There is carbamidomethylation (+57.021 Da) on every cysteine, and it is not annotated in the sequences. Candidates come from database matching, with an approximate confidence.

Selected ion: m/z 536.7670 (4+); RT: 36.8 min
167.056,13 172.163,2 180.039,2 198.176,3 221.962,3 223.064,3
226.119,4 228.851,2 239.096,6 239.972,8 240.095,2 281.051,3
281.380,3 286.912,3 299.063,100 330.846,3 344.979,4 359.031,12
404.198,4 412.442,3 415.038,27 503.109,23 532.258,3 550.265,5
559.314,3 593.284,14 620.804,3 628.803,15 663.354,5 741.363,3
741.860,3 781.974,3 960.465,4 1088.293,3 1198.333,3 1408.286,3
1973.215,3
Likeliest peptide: ADKLM[+15.9949]ISHSADAPQIQQM[+15.9949]K
Confidence in the match: 0.60
Marked peaks:
167.056,13(?) 172.163,2(?) 180.039,2(?) 198.176,3(?) 221.962,3(?) 223.064,3(?)
226.119,4(?) 228.851,2(?) 239.096,6(?) 239.972,8(?) 240.095,2(?) 281.051,3(?)
281.380,3(?) 286.912,3(?) 299.063,100(?) 330.846,3(?) 344.979,4(?) 359.031,12(?)
404.198,4(y3-H2O) 412.442,3(?) 415.038,27(?) 503.109,23(?) 532.258,3(b15 3+) 550.265,5(y4)
559.314,3(?) 593.284,14(b11 2+) 620.804,3(?) 628.803,15(b12 2+) 663.354,5(y5) 741.363,3(b14 2+)
741.860,3(b14 2+ isotope) 781.974,3(?) 960.465,4(?) 1088.293,3(?) 1198.333,3(?) 1408.286,3(?)
1973.215,3(?)

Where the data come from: The proteins had been digested by trypsin. Note that the instrument was Orbitrap Fusion Lumos.